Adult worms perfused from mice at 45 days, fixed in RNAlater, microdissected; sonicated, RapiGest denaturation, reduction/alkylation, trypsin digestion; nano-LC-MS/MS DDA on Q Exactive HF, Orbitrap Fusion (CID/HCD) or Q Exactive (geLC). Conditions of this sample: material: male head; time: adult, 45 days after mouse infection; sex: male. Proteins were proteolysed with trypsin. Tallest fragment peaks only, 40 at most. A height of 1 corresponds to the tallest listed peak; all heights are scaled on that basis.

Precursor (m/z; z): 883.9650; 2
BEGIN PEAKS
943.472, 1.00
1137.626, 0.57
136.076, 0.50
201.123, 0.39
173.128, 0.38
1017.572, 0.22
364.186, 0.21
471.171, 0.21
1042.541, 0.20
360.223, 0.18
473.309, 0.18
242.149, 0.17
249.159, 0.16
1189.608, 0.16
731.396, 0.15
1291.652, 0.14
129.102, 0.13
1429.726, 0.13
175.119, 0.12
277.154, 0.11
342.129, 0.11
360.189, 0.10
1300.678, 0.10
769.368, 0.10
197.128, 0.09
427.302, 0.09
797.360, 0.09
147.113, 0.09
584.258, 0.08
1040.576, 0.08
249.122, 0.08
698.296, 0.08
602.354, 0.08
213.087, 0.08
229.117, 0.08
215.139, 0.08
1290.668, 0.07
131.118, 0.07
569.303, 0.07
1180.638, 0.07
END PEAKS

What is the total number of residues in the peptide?
A total of 16 residues.

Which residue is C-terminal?
Lysine, i.e. K.

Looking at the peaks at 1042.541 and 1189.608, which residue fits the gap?
The spacing comes out at 147.067. That corresponds to phenylalanine (F), residue mass 147.068.

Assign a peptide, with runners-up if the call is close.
{"TVYLTFVPDEELGGVK": "99%"}

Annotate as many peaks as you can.
y1-H2O at 129.10 | Imm-Y at 136.08 | y1 at 147.11 | a2 at 173.13 | internal-VP at 197.13 | b2 at 201.12 | internal-PD at 213.09 | internal-LT at 215.14 | internal-TF at 249.12 | internal-YL-CO at 249.16 | internal-YL at 277.15 | internal-PDE at 342.13 | y4 at 360.22 | b3 at 364.19 | internal-PDEE at 471.17 | y5 at 473.31 | internal-PDEEL at 584.26 | y6 at 602.35 | y7 at 731.40 | y9 at 943.47 | y10 at 1042.54 | y11 at 1189.61 | y12 at 1290.67

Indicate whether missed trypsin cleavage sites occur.
None present.